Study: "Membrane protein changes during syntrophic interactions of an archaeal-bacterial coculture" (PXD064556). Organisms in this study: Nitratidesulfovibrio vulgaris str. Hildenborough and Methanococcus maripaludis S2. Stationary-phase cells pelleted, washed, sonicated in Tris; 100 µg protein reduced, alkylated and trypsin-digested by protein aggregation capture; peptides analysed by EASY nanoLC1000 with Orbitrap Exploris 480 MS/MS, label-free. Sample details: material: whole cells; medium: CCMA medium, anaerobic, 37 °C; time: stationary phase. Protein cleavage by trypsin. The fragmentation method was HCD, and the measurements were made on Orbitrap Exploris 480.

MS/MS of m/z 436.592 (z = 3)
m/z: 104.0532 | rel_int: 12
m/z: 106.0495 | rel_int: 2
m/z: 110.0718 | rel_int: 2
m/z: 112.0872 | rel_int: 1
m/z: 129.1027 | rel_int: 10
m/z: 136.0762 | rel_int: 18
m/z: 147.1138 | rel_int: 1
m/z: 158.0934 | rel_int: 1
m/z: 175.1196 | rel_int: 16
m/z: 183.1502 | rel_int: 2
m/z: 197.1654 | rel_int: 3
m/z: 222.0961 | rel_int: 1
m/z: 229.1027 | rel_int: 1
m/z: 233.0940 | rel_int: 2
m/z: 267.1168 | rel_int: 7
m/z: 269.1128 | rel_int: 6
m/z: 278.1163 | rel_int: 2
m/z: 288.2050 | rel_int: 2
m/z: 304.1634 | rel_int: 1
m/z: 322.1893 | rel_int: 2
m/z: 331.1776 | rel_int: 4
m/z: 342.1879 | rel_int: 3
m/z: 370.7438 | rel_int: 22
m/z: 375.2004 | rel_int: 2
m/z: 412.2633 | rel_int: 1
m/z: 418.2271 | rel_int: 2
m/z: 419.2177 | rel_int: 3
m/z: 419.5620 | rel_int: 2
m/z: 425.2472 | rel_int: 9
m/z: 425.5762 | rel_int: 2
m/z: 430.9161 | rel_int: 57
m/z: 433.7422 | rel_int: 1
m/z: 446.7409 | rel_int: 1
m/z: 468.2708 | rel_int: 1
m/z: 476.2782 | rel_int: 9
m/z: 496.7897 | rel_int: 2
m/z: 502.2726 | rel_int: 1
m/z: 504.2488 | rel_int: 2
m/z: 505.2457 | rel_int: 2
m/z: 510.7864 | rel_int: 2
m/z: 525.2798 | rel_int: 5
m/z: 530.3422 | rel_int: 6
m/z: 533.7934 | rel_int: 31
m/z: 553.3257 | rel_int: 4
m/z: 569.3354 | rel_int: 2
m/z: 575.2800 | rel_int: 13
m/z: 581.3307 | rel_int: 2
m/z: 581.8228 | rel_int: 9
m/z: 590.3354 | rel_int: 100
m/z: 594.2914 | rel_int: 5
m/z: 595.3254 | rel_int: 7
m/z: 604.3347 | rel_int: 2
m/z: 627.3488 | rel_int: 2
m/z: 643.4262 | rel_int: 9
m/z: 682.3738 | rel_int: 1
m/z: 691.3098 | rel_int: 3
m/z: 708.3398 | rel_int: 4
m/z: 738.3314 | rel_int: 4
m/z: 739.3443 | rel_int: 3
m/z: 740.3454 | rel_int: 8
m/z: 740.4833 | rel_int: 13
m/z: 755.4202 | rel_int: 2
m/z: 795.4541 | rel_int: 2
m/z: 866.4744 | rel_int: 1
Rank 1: KLDRLEQHIR (high)
Mods: none
Elemental formula: C56H98N20O16
Share of listed intensity explained: 54%
Bond coverage: 8 of 9
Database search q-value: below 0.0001
Protein: DUF342 domain-containing protein (DVU_1448, Q72C36)
Residues: 261-270
Measured neutral mass: 1306.754 Da
Residues the ladder does not order: Q7-H8
Ion assignments: 175.1196 y1, 288.2050 y2, 553.3257 y4, 682.3738 y5, 795.4541 y6, 476.2782 y7++, 533.7934 y8++, 590.3354 y9++, 510.7864 b8++, 158.0934 y1-NH3, 525.2798 y8-NH3++, 581.3307 y9-H2O++, 581.8228 y9-NH3++, 866.4744 b7-NH3, 433.7422 b7-NH3++, 502.2726 b8-NH3++, 430.9161 p-NH3+++, 110.0718 immonium H, 112.0872 immonium R-NH3
Probably co-isolated: MPLVQKR/2 at m/z 436.27, with 229.1027 b2, 342.1879 b3, 530.3422 y4, 643.4262 y5, 740.4833 y6